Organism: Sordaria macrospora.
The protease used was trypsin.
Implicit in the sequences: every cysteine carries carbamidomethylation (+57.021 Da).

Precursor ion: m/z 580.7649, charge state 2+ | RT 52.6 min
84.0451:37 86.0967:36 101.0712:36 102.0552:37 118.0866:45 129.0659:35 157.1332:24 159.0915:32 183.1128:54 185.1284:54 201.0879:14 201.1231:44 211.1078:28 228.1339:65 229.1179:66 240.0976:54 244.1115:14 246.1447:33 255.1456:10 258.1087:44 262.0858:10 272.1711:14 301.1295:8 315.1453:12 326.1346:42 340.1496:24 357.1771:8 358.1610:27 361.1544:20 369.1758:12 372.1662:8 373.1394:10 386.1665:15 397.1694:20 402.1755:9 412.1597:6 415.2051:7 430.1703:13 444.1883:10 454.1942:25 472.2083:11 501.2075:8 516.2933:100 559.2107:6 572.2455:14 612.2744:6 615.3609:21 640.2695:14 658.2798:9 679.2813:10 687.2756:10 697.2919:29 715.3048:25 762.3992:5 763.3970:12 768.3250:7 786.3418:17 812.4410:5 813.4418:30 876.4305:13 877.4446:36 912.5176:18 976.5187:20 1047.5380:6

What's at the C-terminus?
V (valine).

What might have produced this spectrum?
EVDAGWGAEQV, 99%

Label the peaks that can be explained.
84.0451: imm E-18 | 101.0712: imm Q | 102.0552: a1 | 118.0866: y1 | 159.0915: imm W | 201.1231: a2 | 211.1078: b2-18 | 228.1339: y2-18 | 229.1179: b2 | 240.0976: internal GAE-18 | 246.1447: y2 | 258.1087: internal GAE | 301.1295: internal GWG | 315.1453: internal AGW | 326.1346: b3-18 | 357.1771: y3-18 | 358.1610: y3-17 | 372.1662: internal AGWG | 386.1665: internal GAEQ | 397.1694: b4-18 | 430.1703: internal DAGW | 444.1883: internal WGAE | 454.1942: b5-18 | 472.2083: b5 | 572.2455: precursor-17^2 | 640.2695: b6-18 | 658.2798: b6 | 697.2919: b7-18 | 715.3048: b7 | 768.3250: b8-18 | 786.3418: b8

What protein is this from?
COPI-coated vesicle protein (SMACR_04792, A0A8S9A6X6), residues 120 to 130.